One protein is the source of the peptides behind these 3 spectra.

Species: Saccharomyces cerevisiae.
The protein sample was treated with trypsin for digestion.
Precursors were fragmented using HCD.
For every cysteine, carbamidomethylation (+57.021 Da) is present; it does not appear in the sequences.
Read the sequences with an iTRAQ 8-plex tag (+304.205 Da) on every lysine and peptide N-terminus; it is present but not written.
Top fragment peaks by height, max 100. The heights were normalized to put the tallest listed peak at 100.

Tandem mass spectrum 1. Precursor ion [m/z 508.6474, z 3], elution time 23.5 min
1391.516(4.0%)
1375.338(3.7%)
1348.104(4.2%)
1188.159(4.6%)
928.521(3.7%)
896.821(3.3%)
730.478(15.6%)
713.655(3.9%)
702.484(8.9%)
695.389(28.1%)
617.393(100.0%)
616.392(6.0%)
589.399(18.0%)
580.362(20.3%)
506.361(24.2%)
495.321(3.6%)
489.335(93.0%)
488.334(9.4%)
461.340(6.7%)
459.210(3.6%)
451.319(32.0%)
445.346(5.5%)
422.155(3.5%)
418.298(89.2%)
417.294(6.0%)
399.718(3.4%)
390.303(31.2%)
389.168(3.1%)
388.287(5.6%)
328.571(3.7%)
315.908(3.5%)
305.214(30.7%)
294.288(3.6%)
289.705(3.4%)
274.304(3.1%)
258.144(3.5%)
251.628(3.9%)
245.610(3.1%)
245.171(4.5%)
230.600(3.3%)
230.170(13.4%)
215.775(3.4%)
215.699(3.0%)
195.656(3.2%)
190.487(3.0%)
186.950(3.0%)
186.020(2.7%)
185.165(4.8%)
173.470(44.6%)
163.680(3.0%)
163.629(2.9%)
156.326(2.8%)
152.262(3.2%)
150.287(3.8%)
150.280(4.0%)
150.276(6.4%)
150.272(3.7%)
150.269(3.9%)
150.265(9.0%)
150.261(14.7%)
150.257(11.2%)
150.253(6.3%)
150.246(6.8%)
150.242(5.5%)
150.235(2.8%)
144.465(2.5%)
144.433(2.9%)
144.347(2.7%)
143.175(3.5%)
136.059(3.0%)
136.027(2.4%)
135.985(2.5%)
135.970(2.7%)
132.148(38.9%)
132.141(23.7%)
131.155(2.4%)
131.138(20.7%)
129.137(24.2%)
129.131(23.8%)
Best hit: IAQLVDEK (0.99)
Interpreted peaks: 617.393 = b(3); 489.335 = b(2); 418.298 = b(1); 451.319 = y(1); 390.303 = a(1); 305.214 = intact tag; 695.389 = y(3); 580.362 = y(2); 589.399 = a(3); 730.478 = b(4); 702.484 = a(4); 461.340 = a(2)

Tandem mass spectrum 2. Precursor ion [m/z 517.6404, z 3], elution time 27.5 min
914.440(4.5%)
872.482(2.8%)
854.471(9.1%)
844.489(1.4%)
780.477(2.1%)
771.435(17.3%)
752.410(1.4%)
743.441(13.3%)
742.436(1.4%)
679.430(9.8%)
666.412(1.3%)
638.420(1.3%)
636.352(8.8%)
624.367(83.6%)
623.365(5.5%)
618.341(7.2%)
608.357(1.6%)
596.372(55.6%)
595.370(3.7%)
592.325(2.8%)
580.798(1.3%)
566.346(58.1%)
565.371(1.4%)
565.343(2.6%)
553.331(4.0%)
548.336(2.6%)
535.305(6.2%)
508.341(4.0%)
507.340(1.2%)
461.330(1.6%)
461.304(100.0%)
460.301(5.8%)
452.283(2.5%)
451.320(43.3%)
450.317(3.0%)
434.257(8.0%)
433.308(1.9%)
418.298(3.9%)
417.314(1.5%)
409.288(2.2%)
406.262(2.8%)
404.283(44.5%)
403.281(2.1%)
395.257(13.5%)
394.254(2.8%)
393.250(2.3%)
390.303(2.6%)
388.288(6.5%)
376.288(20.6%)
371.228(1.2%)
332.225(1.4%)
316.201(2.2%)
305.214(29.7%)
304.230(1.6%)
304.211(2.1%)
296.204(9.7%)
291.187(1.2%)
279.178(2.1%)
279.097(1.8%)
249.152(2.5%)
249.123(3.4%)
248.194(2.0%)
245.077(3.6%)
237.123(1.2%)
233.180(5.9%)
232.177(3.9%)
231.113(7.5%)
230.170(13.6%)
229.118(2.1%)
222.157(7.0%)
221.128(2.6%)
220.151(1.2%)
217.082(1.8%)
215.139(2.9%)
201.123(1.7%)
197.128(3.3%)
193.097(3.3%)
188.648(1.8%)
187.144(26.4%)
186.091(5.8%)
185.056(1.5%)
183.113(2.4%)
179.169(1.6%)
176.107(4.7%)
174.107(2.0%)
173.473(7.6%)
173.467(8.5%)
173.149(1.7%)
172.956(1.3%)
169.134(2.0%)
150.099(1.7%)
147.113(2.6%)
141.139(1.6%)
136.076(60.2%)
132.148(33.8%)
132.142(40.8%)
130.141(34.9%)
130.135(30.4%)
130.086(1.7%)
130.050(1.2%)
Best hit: VGYFTLDK (0.99)
Interpreted peaks: 461.304 = b(2); 624.367 = b(3); 136.076 = Imm-Y; 566.346 = y(2); 596.372 = a(3); 404.283 = b(1); 451.320 = y(1); 305.214 = intact tag; 187.144 = int. TL-CO; 376.288 = a(1); 771.435 = b(4); 743.441 = a(4); 679.430 = y(3); 854.471 = b(5)-H2O; 231.113 = int. FT-H2O; 249.123 = int. FT; 197.128 = int. TL-H2O; 215.139 = int. TL; 872.482 = b(5); 221.128 = int. FT-CO; 548.336 = y(2)-H2O; 229.118 = int. LD; 780.477 = y(4); 433.308 = a(2); 201.123 = int. LD-CO; 844.489 = a(5)

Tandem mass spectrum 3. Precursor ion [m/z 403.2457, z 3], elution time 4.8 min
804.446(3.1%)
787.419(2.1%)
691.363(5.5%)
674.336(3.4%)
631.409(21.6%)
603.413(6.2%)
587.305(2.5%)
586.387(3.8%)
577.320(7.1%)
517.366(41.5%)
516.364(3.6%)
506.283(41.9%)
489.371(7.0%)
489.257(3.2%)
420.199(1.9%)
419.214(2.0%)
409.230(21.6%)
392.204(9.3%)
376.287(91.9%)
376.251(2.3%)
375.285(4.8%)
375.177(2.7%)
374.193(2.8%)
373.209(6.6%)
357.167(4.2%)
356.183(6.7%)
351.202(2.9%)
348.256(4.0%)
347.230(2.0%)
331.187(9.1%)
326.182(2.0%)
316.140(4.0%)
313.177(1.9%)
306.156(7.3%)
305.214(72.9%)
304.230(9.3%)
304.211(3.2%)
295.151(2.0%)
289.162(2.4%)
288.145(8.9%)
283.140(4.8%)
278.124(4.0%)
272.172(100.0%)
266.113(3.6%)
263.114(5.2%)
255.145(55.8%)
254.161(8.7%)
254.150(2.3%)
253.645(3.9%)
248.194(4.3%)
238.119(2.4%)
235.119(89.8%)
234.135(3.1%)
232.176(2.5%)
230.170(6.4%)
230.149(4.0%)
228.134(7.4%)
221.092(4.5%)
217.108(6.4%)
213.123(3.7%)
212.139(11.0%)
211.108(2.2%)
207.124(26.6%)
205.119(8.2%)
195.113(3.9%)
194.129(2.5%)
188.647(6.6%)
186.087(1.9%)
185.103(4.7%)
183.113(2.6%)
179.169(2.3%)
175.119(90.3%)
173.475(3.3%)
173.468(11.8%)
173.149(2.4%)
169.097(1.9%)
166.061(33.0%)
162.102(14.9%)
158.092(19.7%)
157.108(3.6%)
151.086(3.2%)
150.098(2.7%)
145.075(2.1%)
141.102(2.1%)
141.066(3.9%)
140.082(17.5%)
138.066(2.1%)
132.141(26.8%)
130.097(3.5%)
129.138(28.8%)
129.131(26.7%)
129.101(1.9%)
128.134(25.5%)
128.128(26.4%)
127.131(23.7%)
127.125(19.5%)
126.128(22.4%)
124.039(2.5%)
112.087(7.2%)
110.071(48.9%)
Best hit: VLNAPHPR (0.99)
Interpreted peaks: 272.172 = y(2); 376.287 = a(1); 175.119 = y(1); 235.119 = int. PH; 305.214 = intact tag; 255.145 = y(2)-NH3; 110.071 = Imm-H; 506.283 = y(4); 517.366 = b(2); 207.124 = int. PH-CO; 409.230 = y(3); 631.409 = b(3); 158.092 = y(1)-NH3; 392.204 = y(3)-NH3; 254.161 = y(2)-H2O; 205.119 = y(3)++; 228.134 = int. LN; 306.156 = int. APH; 112.087 = Imm-R-NH3; 577.320 = y(5); 489.371 = a(2); 603.413 = a(3); 691.363 = y(6); 283.140 = int. NAP; 253.645 = y(4)++; 157.108 = y(1)-H2O; 674.336 = y(6)-NH3; 489.257 = y(4)-NH3; 804.446 = y(7); 289.162 = y(5)++; 254.150 = y(4)++ 13C; 141.102 = int. AP-CO; 787.419 = y(7)-NH3; 420.199 = int. NAPH; 169.097 = int. AP; 186.087 = int. NA

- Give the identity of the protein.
  Glutamine--tRNA ligase (GLN4, P13188).

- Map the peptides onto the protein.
  VLNAPHPR (422-429), IAQLVDEK (501-508), VGYFTLDK (781-788).

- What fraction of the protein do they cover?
  The sequence coverage is 24 of 809 residues, equal to 3%.